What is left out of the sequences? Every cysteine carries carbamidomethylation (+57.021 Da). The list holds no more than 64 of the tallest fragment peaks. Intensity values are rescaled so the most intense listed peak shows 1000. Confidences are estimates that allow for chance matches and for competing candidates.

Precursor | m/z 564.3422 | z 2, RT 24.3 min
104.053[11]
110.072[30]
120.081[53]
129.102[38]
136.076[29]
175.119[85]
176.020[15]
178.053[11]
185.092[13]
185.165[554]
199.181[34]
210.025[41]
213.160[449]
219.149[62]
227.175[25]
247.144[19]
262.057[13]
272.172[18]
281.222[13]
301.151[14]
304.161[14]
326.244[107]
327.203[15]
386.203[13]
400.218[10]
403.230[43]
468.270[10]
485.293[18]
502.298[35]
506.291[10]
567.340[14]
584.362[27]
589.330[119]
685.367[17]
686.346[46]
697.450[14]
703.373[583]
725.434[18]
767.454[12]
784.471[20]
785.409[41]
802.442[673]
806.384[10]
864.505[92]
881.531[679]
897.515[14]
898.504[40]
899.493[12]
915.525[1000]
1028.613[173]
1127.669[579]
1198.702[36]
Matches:
1. VIIVNSVVER (0.99)
Mods: none
Elemental formula: C50H90N14O15
Monoisotopic mass: 1126.6710 Da
Intensity explained: 68%
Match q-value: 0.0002
Protein match: HAM1-like N-terminal domain-containing protein (ACA1_113500, L8H497)
What each peak is:
175.12 → y1
185.17 → a2
199.18 → int. II-CO
213.16 → b2
227.18 → int. II
301.15 → int. VNS
304.16 → y2
326.24 → b3
327.20 → int. IVN
386.20 → y3-NH3
400.22 → int. VNSV
403.23 → y3
502.30 → y4
506.29 → y9-NH3(2+)
589.33 → y5
685.37 → y6-H2O
686.35 → y6-NH3
703.37 → y6
785.41 → y7-NH3
802.44 → y7
897.52 → y8-H2O
898.50 → y8-NH3
915.53 → y8
1028.61 → y9

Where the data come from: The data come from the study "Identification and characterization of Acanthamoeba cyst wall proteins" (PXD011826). The sample was prepared from Acanthamoeba castellanii str. Neff. Conditions of this sample: strain: Neff; material: purified mature cyst walls. The protein sample was treated with trypsin for digestion.